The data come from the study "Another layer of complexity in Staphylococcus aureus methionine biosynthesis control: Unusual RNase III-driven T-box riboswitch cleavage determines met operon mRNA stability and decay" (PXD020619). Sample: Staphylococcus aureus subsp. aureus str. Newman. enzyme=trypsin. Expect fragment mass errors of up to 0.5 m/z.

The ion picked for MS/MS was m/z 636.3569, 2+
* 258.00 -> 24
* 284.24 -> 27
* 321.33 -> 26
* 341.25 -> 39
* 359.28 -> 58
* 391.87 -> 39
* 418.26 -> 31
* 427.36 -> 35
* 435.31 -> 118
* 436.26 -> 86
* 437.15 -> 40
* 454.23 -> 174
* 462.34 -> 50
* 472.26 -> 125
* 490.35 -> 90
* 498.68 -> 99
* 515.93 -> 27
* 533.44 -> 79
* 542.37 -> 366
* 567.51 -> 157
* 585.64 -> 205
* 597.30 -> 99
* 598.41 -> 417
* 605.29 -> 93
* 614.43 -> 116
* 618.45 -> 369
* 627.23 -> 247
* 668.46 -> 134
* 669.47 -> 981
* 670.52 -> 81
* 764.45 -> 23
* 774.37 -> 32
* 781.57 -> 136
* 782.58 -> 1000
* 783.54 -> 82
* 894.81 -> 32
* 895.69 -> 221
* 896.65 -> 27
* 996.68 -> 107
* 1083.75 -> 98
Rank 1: TSSTLIAYNK(+8)R(+10) (99%)
Mods: a heavy SILAC label on K10 and a heavy SILAC label on R11; Calculated mass: 1270.7000 Da; Backbone bonds with an ion: 8 of 10; Protein: Sucrose-6-phosphate hydrolase (scrB, A0A0H3K9M9); Species: Staphylococcus aureus; Neutral mass: 1270.699 Da; Order not fixed by the main ion series: T1-S2, K10-R11
Peak labels: {"y2": 321.33, "y3": 435.31, "y4": 598.41, "y5": 669.47, "y6": 782.58, "y6++": 391.87, "y7": 895.69, "y8": 996.68, "y9": 1083.75, "y9++": 542.37, "b5": 490.35, "y3-NH3": 418.26, "y6-H2O": 764.45, "y9-H2O++": 533.44, "b4-H2O": 359.28, "b5-H2O": 472.26, "a5": 462.34, "p-H2O++": 627.23, "y5 isotope": 670.52, "y6 isotope": 783.54, "y7 isotope": 896.65}